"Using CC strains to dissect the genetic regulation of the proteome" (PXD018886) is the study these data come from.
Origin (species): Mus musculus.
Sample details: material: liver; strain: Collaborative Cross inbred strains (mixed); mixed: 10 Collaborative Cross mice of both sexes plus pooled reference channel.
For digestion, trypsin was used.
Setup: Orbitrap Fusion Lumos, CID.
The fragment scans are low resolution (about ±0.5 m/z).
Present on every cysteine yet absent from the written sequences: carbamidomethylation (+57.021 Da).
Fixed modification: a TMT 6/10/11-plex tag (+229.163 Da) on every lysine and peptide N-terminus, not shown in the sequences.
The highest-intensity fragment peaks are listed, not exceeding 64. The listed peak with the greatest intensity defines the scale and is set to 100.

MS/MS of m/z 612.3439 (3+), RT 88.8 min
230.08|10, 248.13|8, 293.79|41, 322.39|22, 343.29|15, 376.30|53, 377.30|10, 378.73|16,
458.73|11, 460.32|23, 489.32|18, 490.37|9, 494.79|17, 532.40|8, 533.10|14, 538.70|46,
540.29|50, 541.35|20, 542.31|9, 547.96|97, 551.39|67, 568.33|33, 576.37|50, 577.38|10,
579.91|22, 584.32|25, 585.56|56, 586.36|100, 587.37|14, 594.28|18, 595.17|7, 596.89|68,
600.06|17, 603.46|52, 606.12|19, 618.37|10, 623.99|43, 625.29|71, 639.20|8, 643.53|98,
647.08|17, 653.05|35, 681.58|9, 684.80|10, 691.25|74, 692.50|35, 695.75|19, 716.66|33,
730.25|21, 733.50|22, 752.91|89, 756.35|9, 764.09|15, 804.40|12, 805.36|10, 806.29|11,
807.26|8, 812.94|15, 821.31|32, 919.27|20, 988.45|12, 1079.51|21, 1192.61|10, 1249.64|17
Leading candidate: STLCDLCIGPLK, 0.99
Modified residues: only the fixed ones
Monoisotopic mass: 1834.0098 Da
Error: +0.0 ppm
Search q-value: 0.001
Observed mass: 1834.010 Da
Termini: one end was not made by the enzyme
Residues the ladder does not order: S1-L3
Peak labels:
- y3++, 293.79
- y4++, 322.39
- y1, 376.30
- y1 isotope, 377.30
- y5++, 378.73
- y6++, 458.73
- b6++, 460.32
- y2, 489.32
- b7++, 540.29
- y3-H2O, 568.33
- y3, 586.36
- y3 isotope, 587.37
- b8++, 596.89
- b9++, 625.29
- y4, 643.53
- y9++, 653.05
- b4, 691.25
- b11++, 730.25
- y5, 756.35
- b5, 806.29
- b6, 919.27
- b7, 1079.51
- b8, 1192.61
- b9, 1249.64